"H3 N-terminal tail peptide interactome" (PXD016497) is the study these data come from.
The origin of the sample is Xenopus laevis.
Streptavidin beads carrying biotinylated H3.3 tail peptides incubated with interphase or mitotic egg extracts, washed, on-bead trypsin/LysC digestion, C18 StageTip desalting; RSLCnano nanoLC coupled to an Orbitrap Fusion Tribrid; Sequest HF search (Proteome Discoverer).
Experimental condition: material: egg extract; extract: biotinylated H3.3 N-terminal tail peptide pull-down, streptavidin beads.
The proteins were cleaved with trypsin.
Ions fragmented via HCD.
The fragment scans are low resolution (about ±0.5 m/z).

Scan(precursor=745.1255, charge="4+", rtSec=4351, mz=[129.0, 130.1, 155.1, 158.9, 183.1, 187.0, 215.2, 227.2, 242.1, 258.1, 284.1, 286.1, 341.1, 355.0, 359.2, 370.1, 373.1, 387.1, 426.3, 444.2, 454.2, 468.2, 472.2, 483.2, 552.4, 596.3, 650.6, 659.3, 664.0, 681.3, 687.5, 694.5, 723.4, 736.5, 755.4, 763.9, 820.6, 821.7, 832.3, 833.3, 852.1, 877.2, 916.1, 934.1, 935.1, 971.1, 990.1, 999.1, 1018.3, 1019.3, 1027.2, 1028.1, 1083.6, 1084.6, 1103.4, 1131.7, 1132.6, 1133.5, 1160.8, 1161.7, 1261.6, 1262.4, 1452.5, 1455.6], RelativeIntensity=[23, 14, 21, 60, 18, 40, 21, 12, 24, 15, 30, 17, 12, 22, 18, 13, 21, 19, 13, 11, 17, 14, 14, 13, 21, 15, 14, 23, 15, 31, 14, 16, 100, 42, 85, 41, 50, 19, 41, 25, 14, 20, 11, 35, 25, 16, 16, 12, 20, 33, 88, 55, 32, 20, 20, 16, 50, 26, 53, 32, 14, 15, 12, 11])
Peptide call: ITSAVWGPLGENIIAGHENGELNHYSAK (near certain, 99%)
PTMs: none; Calculated monoisotopic mass: 2976.4730 Da; Bond coverage: 16 of 27
Peaks accounted for: 468.2 y4, 832.3 y7 +LNH, 1132.6 y10 +NGE, 1261.6 y11 +E, 1455.6 y13 +GH, 763.9 y14(2+) +A, 820.6 y15(2+) +I, 877.2 y16(2+) +I, 934.1 y17(2+) +N, 1027.2 y19(2+) +GE, 1083.6 y20(2+) +L, 755.4 y21(3+) +P, 1160.8 y22(2+) +G, 215.2 b2 +IT, 373.1 b4 +SA, 472.2 b5 +V, 129.0 y1-H2O, 284.1 b3-H2O, 454.2 b5-H2O, 187.0 a2, 444.2 a5, 1018.3 y9 or y19-H2O(2+), 158.9 imm(W), 833.3 y7+i, 1133.5 y10+i